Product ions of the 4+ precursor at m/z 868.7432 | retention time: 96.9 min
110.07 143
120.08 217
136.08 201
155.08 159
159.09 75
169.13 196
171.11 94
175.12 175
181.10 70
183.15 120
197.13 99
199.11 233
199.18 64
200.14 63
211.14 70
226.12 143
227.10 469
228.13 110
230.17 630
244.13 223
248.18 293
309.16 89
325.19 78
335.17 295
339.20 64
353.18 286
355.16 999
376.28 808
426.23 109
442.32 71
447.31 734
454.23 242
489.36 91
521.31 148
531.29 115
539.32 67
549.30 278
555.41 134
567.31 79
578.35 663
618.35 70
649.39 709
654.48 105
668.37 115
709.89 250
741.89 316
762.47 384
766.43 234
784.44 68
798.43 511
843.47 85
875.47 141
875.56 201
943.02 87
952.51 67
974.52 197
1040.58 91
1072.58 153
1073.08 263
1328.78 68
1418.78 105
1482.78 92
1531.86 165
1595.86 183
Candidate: (+229.16)-MEDK(+229.16)LM(+15.99)LM(+15.99)IPGPTPVPEQVLLAMAK(+229.16), about even; (+229.16)-M(+15.99)EDK(+229.16)LMLM(+15.99)IPGPTPVPEQVLLAMAK(+229.16), about even; (+229.16)-M(+15.99)EDK(+229.16)LM(+15.99)LMIPGPTPVPEQVLLAMAK(+229.16), less likely
The doubt is over which residue is modified.
Protein match: Serine--glyoxylate transaminase (Synpcc7942_0191, Q31RU6)
Location: 1-25
Species: Synechococcus elongatus
Fragment annotation, assuming the first: [(230.17, "whole tag"), (353.18, "int(PGPT)"), (355.16, "int(PEQ)"), (376.28, "y1"), (447.31, "y2"), (454.23, "int(VPEQ)"), (549.30, "int(PGPTPV)"), (567.31, "int(PEQVL)"), (578.35, "y3"), (649.39, "y4"), (668.37, "b7 2+"), (741.89, "b8 2+"), (762.47, "y5"), (798.43, "b9 2+"), (875.47, "b11 2+"), (875.56, "y6"), (974.52, "b13 2+"), (1072.58, "b15 2+"), (1073.08, "b15 2+ isotope"), (1328.78, "y10"), (1418.78, "b8-CH4SO"), (1482.78, "b8"), (1531.86, "b9-CH4SO"), (1595.86, "b9")]

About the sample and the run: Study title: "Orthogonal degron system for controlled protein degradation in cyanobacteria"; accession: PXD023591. The analysed material came from Synechococcus elongatus PCC 7942 = FACHB-805. The digest was prepared with trypsin.